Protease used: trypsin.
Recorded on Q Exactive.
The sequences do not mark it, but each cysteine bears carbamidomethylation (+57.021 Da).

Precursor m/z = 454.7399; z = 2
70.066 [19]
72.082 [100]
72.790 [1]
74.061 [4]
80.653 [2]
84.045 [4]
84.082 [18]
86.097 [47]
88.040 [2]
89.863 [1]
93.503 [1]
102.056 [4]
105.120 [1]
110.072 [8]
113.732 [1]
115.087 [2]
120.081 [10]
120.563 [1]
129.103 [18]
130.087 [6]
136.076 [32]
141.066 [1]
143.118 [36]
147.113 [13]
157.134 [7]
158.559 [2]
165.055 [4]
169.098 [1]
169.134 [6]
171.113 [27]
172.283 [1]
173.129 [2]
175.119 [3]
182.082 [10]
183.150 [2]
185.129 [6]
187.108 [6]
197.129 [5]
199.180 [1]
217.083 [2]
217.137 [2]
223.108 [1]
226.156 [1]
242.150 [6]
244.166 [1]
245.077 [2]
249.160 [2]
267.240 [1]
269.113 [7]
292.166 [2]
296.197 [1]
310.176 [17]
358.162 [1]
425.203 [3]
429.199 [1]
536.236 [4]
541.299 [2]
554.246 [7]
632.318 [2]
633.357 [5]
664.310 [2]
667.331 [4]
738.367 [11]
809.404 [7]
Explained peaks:
147.113,y1 +K
310.176,y2 +Y
425.203,y3 +D
554.246,y4 +E
667.331,y5 +I
738.367,y6 +A
809.404,y7 +A
171.113,b2 +VA
242.150,b3 +A
129.103,y1-H2O
130.087,y1-NH3
292.166,y2-H2O
536.236,y4-H2O
269.113,y4-NH3(2+)
143.118,a2
157.134,int. AI-CO
185.129,int. AI
217.083,int. ED-CO
245.077,int. ED
358.162,int. IED
429.199,int. AIED
72.082,Imm-V
84.045,Imm-E-H2O
84.082,Imm-K-NH3
86.097,Imm-L/I
88.040,Imm-D
102.056,Imm-E
136.076,Imm-Y
Possible sequences:
1) VAAIEDYK	99%
Modifications: none | Molecular formula: C41H65N9O14 | Calculated monoisotopic mass: 907.4651 Da | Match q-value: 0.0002 | Stretches of unproven order: none